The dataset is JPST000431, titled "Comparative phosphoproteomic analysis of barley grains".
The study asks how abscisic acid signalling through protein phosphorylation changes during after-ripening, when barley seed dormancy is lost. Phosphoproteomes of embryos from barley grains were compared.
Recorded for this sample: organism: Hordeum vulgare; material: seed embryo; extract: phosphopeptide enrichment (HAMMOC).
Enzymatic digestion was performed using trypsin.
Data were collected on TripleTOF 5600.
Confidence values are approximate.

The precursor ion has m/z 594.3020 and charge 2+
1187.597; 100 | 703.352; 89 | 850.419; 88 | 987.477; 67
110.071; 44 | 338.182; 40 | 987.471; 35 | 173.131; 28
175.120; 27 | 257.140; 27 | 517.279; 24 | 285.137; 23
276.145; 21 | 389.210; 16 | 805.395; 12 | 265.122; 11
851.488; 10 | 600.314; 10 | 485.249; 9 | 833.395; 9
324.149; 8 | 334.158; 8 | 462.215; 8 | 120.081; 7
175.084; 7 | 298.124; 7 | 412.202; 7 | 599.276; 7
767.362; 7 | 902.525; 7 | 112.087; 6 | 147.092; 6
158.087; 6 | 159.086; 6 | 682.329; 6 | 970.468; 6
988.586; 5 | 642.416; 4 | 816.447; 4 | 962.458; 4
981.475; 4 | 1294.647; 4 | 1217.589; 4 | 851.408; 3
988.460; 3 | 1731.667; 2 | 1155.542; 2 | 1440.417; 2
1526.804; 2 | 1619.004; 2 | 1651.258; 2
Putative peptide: TVHFWQVDR
Estimated confidence: 0.99
Modifications: none; Chemical formula: C55H78N16O14; Mass error: +0.9 ppm; Matched intensity: 70%; Backbone bonds with an ion: 5 of 8; Neutral mass: 1186.589 Da
Peak annotations:
175.120 → y1
389.210 → y3
703.352 → y5
850.419 → y6
987.477 → y7
338.182 → b3
485.249 → b4
833.395 → y6-17
173.131 → a2
1187.597 → p
257.140 → internal-HF-28
285.137 → internal-HF
462.215 → internal-FWQ
599.276 → internal-HFWQ
110.071 → Imm-H
112.087 → Imm-R-17
120.081 → Imm-F